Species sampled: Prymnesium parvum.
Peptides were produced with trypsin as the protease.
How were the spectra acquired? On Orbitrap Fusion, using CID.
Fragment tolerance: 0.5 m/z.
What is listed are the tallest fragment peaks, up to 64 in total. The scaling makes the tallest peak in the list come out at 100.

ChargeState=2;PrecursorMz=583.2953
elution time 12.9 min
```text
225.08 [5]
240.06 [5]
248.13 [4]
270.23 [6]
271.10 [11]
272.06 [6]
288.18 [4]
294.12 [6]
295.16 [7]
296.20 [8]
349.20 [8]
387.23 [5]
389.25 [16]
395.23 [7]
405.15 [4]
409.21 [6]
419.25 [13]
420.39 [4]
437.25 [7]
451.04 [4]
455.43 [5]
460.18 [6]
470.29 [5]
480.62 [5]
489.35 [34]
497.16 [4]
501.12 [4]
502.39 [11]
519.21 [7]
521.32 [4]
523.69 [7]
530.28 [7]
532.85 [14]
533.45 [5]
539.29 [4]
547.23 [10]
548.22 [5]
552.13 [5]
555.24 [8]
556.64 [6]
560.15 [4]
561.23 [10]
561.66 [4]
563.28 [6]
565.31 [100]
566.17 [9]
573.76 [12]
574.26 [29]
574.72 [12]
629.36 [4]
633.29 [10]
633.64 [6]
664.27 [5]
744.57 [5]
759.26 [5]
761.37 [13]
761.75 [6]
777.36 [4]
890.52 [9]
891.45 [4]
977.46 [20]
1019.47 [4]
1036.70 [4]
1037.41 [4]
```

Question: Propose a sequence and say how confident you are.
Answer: TSSEQMLNKK - 99%

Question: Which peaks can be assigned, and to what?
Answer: a3 at 248.13; y3 at 389.25; b4 at 405.15; y8²⁺ at 489.35; y4 at 502.39; y9²⁺ at 532.85; parent-H2O²⁺ at 574.26; y5 at 633.29; b6 at 664.27; b7-H2O at 759.26; y6 at 761.37; b7 at 777.36; y7 at 890.52; y8 at 977.46; b9 at 1019.47

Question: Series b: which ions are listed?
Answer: b4, b6, b7 and b9.

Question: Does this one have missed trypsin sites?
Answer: 1, namely after K9.